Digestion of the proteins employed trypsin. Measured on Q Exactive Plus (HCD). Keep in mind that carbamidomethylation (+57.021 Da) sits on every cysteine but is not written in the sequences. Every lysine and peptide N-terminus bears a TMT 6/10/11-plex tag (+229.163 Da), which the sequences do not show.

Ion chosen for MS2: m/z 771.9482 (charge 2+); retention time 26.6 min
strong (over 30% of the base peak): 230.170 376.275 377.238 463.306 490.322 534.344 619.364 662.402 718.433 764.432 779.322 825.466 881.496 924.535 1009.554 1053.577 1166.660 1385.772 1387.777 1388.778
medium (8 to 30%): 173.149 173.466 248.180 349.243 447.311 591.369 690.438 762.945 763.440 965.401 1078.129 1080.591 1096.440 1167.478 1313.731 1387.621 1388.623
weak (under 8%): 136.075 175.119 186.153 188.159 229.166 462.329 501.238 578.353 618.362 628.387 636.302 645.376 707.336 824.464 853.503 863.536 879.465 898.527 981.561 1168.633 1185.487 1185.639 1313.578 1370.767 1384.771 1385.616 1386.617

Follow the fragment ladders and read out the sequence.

Taking the precursor at m/z 771.9482 with its charge of 2+, we get a neutral mass of 1541.882 Da.

y series, reading in from the C-terminus, initial value water plus a proton (19.018):
y1 376.275: +357.257 = K(+229.16)
y2 463.306: +87.031 = S
y3 534.344: +71.038 = A
y4 662.402: +128.058 = Q
y5 825.466: +163.064 = Y
y6 924.535: +99.069 = V
y7 1053.577: +129.042 = E
y8 1166.660: +113.083 = L/I
From the final y ion to the whole peptide (MH+): 376.23 = F with the terminal +229.16

b ladder from the N-terminus, baseline proton = 1.007:
b1 377.238: +376.231 = F with the terminal +229.16
b2 490.322: +113.084 = L/I
b3 619.364: +129.042 = E
b4 718.433: +99.069 = V
b5 881.496: +163.063 = Y
b6 1009.554: +128.058 = Q
b7 1080.591: +71.037 = A
MH+ minus water minus the last b ion: 444.29 = tentatively K(+229.16) + S, order unknown

It matches FLEVYQASK, which is 1541.886 Da by calculation. These steps cannot tell L from I.

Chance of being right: 0.99
Fragment ions: 136.075 imm Y, 230.170 whole tag, 349.243 a1+, 376.275 y1+, 377.238 b1+, 462.329 a2+, 463.306 y2+, 490.322 b2+, 534.344 y3+, 591.369 a3+, 619.364 b3+, 645.376 y4-NH3+, 662.402 y4+, 690.438 a4+, 718.433 b4+, 762.945 precursor-H2O++, 763.440 precursor-NH3++, 825.466 y5+, 853.503 a5+, 881.496 b5+, 924.535 y6+, 981.561 a6+, 1009.554 b6+, 1053.577 y7+, 1080.591 b7+, 1166.660 y8+